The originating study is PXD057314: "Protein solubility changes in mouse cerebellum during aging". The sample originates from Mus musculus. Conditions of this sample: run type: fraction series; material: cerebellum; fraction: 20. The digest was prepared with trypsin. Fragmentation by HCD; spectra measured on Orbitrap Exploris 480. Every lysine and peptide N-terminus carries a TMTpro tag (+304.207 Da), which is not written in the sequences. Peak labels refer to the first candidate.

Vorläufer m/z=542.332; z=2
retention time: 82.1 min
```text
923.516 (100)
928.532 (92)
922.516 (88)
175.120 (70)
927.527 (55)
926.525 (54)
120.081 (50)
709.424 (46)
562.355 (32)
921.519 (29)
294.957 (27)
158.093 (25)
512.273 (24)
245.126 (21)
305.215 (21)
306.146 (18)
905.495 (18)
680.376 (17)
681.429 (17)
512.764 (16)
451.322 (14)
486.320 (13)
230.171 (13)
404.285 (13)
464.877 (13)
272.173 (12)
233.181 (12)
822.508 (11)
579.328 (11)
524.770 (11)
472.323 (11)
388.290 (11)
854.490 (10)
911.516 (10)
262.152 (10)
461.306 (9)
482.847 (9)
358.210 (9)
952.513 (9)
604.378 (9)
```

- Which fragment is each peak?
  175.12 → y(1)
262.15 → y(2)
579.33 → y(5)
680.38 → y(6)
404.29 → b(1)
562.36 → b(3)
709.42 → b(4)
822.51 → b(5)
158.09 → y(1)-NH3
245.13 → y(2)-NH3
358.21 → y(3)-NH3
681.43 → a(4)
306.15 → internal TGF
120.08 → immonium F
305.22 → cleaved tag

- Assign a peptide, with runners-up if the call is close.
  VTGFLSR (confident)

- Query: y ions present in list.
  y1, y2, y5 and y6.

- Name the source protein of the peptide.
  Disabled homolog 2-interacting protein (Dab2ip, Q3UHC7), residues 75 to 81.